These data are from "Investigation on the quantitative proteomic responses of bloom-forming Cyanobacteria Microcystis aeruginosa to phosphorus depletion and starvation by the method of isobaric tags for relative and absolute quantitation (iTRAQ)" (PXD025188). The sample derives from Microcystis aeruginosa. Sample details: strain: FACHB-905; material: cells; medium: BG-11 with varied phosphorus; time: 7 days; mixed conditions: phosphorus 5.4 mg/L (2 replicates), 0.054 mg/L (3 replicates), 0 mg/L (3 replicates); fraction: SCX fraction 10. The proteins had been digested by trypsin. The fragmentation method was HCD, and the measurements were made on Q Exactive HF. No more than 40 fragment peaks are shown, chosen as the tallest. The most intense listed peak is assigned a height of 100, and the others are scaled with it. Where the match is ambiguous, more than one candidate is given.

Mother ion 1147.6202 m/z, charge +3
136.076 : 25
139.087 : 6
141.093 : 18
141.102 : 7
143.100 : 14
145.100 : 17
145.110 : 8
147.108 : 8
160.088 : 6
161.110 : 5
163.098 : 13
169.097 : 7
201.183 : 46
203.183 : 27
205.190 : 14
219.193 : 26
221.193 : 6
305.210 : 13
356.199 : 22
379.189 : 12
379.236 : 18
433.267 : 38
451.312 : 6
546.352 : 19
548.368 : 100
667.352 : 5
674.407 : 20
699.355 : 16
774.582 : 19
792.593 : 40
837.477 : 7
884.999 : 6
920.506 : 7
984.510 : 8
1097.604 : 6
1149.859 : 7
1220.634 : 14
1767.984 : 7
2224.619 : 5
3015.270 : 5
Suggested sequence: [iTRAQ8plex]-QIQYM[Oxidation]IDQGYIPAVEFEK[iTRAQ8plex]DPK[iTRAQ8plex]
Est. probability: 90%
Chemical formula: C136[13C]21H246N35[15N]3O45S
Monoisotopic mass: 3439.8466 Da
Cleavages seen: 9 of 20
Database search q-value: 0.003
Species: Microcystis aeruginosa
Measured neutral mass: 3439.839 Da
Identified fragments:
548.368,y2
433.267,b1
136.076,imm Y
674.407,b3
546.352,b2
305.210,intact tag
984.510,b5
837.477,b4
920.506,b5-CH4SO
1767.984,y10
451.312,y1
1097.604,b6